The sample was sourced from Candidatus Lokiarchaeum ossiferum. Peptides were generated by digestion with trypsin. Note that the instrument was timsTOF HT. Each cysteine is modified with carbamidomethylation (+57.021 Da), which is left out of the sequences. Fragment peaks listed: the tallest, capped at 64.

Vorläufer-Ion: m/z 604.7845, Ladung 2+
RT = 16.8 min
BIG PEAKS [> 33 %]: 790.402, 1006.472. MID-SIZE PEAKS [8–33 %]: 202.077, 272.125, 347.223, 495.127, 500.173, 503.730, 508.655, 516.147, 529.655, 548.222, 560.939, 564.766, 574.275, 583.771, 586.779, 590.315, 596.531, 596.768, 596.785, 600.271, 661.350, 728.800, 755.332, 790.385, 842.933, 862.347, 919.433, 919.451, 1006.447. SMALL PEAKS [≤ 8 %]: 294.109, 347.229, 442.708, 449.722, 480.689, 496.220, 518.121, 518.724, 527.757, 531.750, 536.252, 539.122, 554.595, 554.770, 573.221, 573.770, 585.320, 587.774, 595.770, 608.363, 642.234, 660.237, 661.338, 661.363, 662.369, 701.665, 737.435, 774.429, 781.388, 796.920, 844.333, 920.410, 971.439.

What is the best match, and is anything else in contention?
TTSEEANEISK (very strong, 99%)

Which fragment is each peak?
272.13: b(3)-H2O, 347.23: y(3), 503.73: y(9)++, 548.22: b(5), 590.32: y(5), 595.77: precursor-H2O++, 661.35: y(6), 790.40: y(7), 844.33: b(8)-H2O, 862.35: b(8), 919.43: y(8), 1006.47: y(9)

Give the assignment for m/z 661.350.
At m/z 661.350 the ion is y(6), which denotes the last 6 residues (ANEISK), charge 1+.

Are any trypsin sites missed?
Zero.

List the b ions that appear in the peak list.
b5 and b8.